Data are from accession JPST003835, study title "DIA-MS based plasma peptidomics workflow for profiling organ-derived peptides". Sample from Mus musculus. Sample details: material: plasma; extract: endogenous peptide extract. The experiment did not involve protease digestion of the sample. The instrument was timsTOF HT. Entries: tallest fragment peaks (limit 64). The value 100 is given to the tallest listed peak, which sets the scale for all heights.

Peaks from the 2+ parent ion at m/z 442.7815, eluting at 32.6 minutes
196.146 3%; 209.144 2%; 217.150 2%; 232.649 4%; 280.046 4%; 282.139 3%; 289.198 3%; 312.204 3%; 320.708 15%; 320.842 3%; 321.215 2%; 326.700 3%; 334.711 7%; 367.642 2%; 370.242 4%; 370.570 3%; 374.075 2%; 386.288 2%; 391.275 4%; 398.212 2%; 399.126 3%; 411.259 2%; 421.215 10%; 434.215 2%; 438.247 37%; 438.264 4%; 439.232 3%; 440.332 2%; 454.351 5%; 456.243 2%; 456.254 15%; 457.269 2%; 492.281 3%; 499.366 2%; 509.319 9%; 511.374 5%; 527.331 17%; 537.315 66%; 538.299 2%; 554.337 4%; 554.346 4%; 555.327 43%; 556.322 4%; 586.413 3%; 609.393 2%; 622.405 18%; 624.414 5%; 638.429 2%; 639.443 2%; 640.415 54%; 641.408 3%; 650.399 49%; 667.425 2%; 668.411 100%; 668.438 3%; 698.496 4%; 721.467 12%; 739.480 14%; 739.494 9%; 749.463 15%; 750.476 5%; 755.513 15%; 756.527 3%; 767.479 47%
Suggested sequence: EGLRVLVV, very strong
Modifications: none; Chemical formula: C40H73N11O11; Calculated monoisotopic mass: 883.5491 Da; Precursor mass error: -0.7 ppm; Precursor neutral mass: 883.548 Da
Fragment matches:
- b6^2, 334.711
- b4-H2O, 438.247
- b4-NH3, 439.232
- b4, 456.254
- a5, 527.331
- b5-H2O, 537.315
- b5-NH3, 538.299
- b5, 555.327
- a6, 640.415
- b6-H2O, 650.399
- b6, 668.411
- y6, 698.496
- a7, 739.480
- b7-H2O, 749.463
- y7, 755.513
- b7, 767.479